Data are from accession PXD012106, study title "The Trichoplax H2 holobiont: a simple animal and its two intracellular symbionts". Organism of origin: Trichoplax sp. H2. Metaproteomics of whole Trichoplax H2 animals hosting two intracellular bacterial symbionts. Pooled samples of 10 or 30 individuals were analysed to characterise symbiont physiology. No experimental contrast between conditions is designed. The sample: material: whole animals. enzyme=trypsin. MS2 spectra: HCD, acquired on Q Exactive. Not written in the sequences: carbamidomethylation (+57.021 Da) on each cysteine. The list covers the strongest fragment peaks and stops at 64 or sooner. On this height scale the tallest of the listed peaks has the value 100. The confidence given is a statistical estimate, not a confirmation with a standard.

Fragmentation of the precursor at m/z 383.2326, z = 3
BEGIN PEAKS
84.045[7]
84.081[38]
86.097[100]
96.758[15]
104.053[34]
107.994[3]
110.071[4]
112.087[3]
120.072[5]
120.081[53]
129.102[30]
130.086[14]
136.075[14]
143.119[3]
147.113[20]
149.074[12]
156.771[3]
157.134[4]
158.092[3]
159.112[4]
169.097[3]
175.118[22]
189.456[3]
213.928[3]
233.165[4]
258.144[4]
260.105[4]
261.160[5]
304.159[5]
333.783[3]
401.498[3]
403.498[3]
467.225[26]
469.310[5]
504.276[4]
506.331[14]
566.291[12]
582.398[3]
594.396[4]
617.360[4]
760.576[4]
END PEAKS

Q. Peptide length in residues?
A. Residue count: 9.

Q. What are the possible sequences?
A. KNLILVYER
Confidence in the match: 99%

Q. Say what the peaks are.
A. 86.097 -> imm. L/I; 84.081 -> imm. K-17; 467.225 -> y3; 175.118 -> y1; 136.075 -> imm. Y; 566.291 -> y4; 84.045 -> imm. E-18; 304.159 -> y2; 469.310 -> b4; 582.398 -> b5; 158.092 -> y1-17; 112.087 -> imm. R-17

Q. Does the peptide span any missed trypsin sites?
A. The enzyme failed to cut after K1, giving a count of 1.